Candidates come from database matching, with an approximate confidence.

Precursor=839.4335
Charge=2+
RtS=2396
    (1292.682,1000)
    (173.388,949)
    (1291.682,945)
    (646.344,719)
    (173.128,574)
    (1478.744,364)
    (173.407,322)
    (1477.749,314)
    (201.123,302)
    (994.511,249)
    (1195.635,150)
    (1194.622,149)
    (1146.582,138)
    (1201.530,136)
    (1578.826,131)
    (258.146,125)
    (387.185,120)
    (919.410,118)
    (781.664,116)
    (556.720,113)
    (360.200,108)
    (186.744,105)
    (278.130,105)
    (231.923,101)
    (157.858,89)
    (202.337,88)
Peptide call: TVGEPSIEDTFEILK - strong, 90%
PTMs: none
Precursor error: +0.9 ppm
Explained intensity: 66%
Bond coverage: 5 of 14
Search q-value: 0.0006
Termini: one end was not made by the enzyme
Fragment matches: 994.511 -> y(8); 1194.622 -> y(10); 1291.682 -> y(11); 646.344 -> y(11)^2+; 1477.749 -> y(13); 201.123 -> b(2); 258.146 -> b(3); 387.185 -> b(4); 173.128 -> a(2); 1195.635 -> y(10) isotope; 1292.682 -> y(11) isotope; 1478.744 -> y(13) isotope

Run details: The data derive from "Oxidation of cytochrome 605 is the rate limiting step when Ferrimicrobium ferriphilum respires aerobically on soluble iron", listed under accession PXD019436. The sample under study is from Ferrimicrobium acidiphilum DSM 19497. Cells lysed in 1% SDS with sonication, reduced with TCEP, alkylated with iodoacetamide, chloroform-methanol precipitated, trypsin digested, SepPak cleaned, basic reverse phase fractionated into 12 fractions; nano C18 LC on Orbitrap Fusion, DDA HCD. Cleaved with trypsin. Instrument used: Orbitrap Fusion. Fragmentation used: HCD.